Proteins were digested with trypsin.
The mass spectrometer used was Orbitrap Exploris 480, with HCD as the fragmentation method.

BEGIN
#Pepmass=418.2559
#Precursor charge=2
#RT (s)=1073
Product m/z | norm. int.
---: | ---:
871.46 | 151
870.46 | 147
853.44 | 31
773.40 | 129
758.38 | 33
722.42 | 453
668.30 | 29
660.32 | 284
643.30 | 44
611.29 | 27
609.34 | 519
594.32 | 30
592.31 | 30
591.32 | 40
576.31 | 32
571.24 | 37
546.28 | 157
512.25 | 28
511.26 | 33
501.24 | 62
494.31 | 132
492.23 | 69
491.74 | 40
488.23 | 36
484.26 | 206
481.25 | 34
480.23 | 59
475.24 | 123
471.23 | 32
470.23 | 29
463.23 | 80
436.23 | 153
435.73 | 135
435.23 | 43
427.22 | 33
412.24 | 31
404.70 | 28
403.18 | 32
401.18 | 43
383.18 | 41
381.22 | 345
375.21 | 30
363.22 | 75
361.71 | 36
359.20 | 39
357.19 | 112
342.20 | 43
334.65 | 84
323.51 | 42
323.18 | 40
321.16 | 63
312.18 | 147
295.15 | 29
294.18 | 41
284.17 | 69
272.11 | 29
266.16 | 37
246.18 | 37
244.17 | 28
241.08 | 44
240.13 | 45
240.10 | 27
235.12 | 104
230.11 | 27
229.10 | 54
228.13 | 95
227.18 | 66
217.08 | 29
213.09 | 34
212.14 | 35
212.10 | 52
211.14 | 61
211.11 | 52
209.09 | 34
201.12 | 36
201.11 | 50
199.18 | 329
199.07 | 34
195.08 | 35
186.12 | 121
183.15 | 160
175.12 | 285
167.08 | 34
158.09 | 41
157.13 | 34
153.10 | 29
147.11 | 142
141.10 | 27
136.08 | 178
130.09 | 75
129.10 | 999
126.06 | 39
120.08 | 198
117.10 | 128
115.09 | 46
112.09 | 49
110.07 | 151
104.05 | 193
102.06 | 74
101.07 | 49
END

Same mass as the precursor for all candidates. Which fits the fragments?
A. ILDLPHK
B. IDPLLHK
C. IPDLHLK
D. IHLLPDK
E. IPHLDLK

Choice A, ILDLPHK.

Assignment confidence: firm
Matched peaks: 129.10 [y1-H2O], 609.34 [y5], 722.42 [y6], 381.22 [y3], 199.18 [a2], 110.07 [immonium H], 147.11 [y1], 494.31 [y4], 363.22 [y3-H2O], 130.09 [y1-NH3], 284.17 [y2], 227.18 [b2], 342.20 [b3], 591.32 [y5-H2O], 266.16 [y2-H2O], 361.71 [y6++], 592.31 [y5-NH3]